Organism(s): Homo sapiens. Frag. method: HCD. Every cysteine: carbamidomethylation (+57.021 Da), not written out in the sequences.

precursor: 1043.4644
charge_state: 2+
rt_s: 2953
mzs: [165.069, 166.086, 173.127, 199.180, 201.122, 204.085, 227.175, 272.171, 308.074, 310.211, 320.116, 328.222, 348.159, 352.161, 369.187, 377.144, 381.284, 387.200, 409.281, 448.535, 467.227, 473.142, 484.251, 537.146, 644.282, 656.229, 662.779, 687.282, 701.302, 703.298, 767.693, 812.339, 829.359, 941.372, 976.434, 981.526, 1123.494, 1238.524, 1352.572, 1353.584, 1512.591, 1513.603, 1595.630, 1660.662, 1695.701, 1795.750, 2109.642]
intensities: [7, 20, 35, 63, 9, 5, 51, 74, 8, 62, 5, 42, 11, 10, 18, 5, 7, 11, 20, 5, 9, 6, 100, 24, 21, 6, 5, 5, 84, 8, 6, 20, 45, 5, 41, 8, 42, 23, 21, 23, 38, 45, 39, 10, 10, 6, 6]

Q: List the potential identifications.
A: LITVM[Oxidation]CNDFFQGCPDRP 0.99

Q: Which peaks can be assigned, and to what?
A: y4+ (484.25); y6+ (701.30); y2+ (272.17); a2+ (199.18); b3-H2O+ (310.21); b2+ (227.18); y12+ 13C (1513.60); y7+ (829.36); b3+ (328.22); y9+ (1123.49); y8+ (976.43); y13-CH4SO+ (1595.63); y12+ (1512.59); int TV-CO (173.13); int M[Oxidation]CND (537.15); y10+ (1238.52); y11+ 13C (1353.58); y11+ (1352.57); y5+ (644.28); b4-H2O+ (409.28); y7-NH3+ (812.34); y3-H2O+ (369.19); int TVM[Oxidation] (348.16); y3+ (387.20); int TV (201.12); y4-NH3+ (467.23); int M[Oxidation]C (308.07); y15-CH4SO+ (1795.75); int NDF (377.14)

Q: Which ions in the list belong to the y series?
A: y2, y3, y4, y5, y6, y7, y8, y9, y10, y11 and y12.